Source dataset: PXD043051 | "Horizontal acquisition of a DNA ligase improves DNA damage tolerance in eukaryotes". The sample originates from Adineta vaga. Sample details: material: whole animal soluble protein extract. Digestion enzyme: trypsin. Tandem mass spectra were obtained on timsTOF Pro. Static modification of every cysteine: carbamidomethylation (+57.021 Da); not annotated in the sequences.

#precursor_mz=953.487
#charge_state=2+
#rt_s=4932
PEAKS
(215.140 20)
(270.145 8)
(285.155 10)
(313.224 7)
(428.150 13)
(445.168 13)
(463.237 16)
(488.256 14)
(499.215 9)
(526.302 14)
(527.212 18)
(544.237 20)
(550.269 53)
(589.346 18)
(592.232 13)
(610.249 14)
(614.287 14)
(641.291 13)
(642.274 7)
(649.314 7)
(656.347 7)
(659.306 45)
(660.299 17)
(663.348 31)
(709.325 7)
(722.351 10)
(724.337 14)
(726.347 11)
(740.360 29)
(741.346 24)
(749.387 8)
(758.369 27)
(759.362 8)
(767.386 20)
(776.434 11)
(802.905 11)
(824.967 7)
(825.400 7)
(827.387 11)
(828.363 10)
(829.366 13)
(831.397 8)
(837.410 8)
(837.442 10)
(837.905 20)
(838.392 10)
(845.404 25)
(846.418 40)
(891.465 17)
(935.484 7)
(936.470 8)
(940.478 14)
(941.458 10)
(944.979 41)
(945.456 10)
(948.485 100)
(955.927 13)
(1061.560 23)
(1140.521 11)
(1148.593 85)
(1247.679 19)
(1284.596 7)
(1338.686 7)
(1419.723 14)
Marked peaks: 463.237 (y4), 550.269 (y5), 663.348 (y6), 776.434 (y7), 891.465 (y8), 948.485 (y9), 1061.560 (y10), 1148.593 (y11), 1247.679 (y12), 1419.723 (y14), 767.386 (y15++), 802.905 (y16++), 846.418 (y17++), 215.140 (b2), 659.306 (b7), 758.369 (b8), 845.404 (b9), 837.410 (y17-H2O++), 837.905 (y17-NH3++), 641.291 (b7-H2O), 642.274 (b7-NH3), 740.360 (b8-H2O), 741.346 (b8-NH3), 827.387 (b9-H2O), 828.363 (b9-NH3), 940.478 (b10-H2O), 941.458 (b10-NH3), 1338.686 (b14-H2O), 944.979 (precursor-NH3++)
Proposed peptides:
#1 TISANGDVSIGDIISNAMK, 99%
Chemical formula: C79H136N22O30S
Bonds covered: 13 of 18
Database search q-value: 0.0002
Precursor neutral mass: 1904.959 Da
Residues whose order the peaks leave open: T1-I2, G6-D7, N16-K19